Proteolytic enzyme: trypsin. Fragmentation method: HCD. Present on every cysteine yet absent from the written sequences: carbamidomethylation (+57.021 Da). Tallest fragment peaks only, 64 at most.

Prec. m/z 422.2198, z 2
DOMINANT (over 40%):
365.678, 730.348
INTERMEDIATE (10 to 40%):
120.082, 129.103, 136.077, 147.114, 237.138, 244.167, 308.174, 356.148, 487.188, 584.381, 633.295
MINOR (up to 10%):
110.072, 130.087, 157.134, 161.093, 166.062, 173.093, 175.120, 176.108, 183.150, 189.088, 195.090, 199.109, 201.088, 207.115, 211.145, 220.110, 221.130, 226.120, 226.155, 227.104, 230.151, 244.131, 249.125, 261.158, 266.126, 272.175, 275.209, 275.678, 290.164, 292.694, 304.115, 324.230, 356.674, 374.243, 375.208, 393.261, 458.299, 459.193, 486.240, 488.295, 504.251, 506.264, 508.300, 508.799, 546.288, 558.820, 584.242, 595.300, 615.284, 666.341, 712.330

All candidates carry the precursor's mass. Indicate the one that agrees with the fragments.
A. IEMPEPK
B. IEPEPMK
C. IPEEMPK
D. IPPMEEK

C, that is, IPEEMPK. Ion matches (b and y): 4 for A, 5 for B, 8 for C and 5 for D.

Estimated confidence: 0.99
Ions assigned: 147.114 y1 +K | 244.167 y2 +P | 375.208 y3 +M | 504.251 y4 +E | 633.295 y5 +E | 730.348 y6 +P | 365.678 y6²⁺ | 211.145 b2 +IP | 129.103 y1-H2O | 130.087 y1-NH3 | 226.155 y2-H2O | 486.240 y4-H2O | 615.284 y5-H2O | 356.674 y6-H2O²⁺ | 183.150 a2 | 199.109 PE-CO internal | 227.104 PE internal | 356.148 PEE internal | 487.188 PEEM internal | 584.242 PEEMP internal